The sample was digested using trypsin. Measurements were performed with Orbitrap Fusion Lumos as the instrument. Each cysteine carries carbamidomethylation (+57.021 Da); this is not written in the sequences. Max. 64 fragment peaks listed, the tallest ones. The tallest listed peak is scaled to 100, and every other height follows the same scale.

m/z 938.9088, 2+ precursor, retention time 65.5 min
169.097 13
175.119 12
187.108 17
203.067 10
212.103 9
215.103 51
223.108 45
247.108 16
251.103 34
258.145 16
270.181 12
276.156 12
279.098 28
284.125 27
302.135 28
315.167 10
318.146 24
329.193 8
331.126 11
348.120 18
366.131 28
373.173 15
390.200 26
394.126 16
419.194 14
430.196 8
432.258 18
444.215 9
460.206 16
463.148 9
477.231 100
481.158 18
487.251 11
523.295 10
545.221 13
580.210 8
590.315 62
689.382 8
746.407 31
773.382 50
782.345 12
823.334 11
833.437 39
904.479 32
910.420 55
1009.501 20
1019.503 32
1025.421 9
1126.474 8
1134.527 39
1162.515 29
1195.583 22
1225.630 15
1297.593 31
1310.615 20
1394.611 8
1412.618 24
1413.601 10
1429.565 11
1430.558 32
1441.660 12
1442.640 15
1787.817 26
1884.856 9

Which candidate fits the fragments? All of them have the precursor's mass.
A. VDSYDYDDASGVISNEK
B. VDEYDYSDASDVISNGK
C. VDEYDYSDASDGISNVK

A
Compare the matched b and y ions: 14 for A, 1 for B and 2 for C.

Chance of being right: 99%
Matched peaks:
- 187.108: a2
- 203.067: int. DS
- 215.103: b2
- 223.108: int. SY-CO
- 251.103: int. SY
- 258.145: y2-H2O
- 270.181: int. GVI
- 276.156: y2
- 279.098: int. YD
- 284.125: b3-H2O
- 302.135: b3
- 315.167: int. ISN
- 331.126: int. SNE
- 348.120: int. DSY-H2O
- 366.131: int. DSY
- 373.173: y3-NH3
- 390.200: y3
- 394.126: int. DYD
- 460.206: y4-NH3
- 477.231: y4
- 481.158: int. DSYD
- 590.315: y5
- 689.382: y6
- 746.407: y7
- 833.437: y8
- 904.479: y9
- 1019.503: y10
- 1134.527: y11
- 1297.593: y12
- 1394.611: y13-H2O
- 1412.618: y13
Another precursor seems to contribute: YTAVMDWVHPEDKER (2+, m/z 938.44): y1 175.119, y3 432.258, y6 773.382, y8 1009.501, y9 1195.583, y10 1310.615, y11 1441.660